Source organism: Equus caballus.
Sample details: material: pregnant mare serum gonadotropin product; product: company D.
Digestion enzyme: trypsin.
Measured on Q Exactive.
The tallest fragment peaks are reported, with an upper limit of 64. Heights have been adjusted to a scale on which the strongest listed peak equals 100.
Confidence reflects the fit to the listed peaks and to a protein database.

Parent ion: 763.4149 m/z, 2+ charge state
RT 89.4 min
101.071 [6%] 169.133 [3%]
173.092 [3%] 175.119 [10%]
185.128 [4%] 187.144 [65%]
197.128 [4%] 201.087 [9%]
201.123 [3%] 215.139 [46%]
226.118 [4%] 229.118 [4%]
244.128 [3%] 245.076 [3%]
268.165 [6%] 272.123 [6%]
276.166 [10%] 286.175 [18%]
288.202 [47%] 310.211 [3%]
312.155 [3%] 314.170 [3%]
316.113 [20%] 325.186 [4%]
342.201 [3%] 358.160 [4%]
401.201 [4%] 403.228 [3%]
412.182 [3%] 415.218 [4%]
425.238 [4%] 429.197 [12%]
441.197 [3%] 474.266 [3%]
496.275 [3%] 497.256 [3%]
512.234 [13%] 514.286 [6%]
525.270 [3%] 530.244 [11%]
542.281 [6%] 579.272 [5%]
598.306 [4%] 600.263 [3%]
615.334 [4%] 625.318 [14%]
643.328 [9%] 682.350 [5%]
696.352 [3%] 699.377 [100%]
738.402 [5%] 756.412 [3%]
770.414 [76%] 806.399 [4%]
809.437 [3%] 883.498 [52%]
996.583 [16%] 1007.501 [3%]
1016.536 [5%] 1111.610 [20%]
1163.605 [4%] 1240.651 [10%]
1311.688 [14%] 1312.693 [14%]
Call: ALTEDLLAPQADLR
Assignment confidence: 75%
Observed mass: 1524.815 Da
Marked peaks:
imm(Q) 101.071
y1 175.119
b2 185.128
internal LT-28 187.144
internal LT-18 197.128
internal DL-28 201.123
internal LT 215.139
internal PQ 226.118
internal DL 229.118
internal ED 245.076
b3-18 268.165
b3 286.175
y2 288.202
internal DLL 342.201
internal EDL 358.160
y3 403.228
internal PQAD 412.182
b4 415.218
y4 474.266
b5-18 512.234
internal PQADL 525.270
b5 530.244
a6 615.334
b6-18 625.318
b6 643.328
y6-17 682.350
y6 699.377
b7-18 738.402
b7 756.412
y7 770.414
b8-18 809.437
y8 883.498
y9 996.583
y10 1111.610
y11 1240.651